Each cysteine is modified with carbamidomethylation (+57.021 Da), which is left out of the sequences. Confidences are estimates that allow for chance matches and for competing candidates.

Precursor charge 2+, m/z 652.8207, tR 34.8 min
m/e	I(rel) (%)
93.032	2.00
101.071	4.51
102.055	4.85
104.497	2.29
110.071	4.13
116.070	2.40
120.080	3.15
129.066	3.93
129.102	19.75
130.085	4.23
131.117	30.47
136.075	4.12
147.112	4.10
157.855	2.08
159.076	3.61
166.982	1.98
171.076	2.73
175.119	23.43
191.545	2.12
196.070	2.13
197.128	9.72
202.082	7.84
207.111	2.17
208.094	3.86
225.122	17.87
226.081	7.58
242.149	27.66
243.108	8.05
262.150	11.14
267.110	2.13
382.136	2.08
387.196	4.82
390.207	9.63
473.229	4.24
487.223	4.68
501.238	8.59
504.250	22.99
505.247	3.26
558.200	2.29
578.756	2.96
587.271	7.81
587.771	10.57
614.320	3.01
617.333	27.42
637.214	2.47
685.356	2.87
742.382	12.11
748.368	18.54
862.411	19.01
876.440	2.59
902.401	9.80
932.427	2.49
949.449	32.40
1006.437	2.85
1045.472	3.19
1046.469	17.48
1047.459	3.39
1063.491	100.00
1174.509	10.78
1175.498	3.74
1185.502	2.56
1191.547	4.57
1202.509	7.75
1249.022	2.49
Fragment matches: immonium Q (101.071); y1 (175.119); internal NS (202.082); b2-NH3 (225.122); b2 (242.149); internal QN (243.108); y2 (262.150); y3 (390.207); y4-NH3 (487.223); y4 (504.250); y10-H2O++ (587.271); y10-H2O++ 13C (587.771); y5 (617.333); y6 (748.368); y7 (862.411); y8-NH3 (932.427); y8 (949.449); y9-H2O (1045.472); y9-NH3 (1046.469); y9 (1063.491); y10 (1191.547)
Leading candidate: IQNSNMLNQSR (confidence 99%)
PTMs: none; Theoretical neutral mass: 1303.6303 Da; Intensity explained: 63%; Bond coverage: 10 of 10; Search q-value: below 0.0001; Protein match: ATPeV1E (MEDL_6893, A0A8S3Q8I9); Measured neutral mass: 1303.627 Da

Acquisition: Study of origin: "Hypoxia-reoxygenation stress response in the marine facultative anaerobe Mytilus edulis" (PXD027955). The sample was sourced from Mytilus edulis. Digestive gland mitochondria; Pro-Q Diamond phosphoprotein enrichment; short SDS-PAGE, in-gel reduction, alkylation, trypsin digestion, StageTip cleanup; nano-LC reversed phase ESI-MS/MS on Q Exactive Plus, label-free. Sample conditions: material: digestive gland mitochondria; extract: phosphoprotein enrichment; treatment: normoxic control. Proteolysis: trypsin.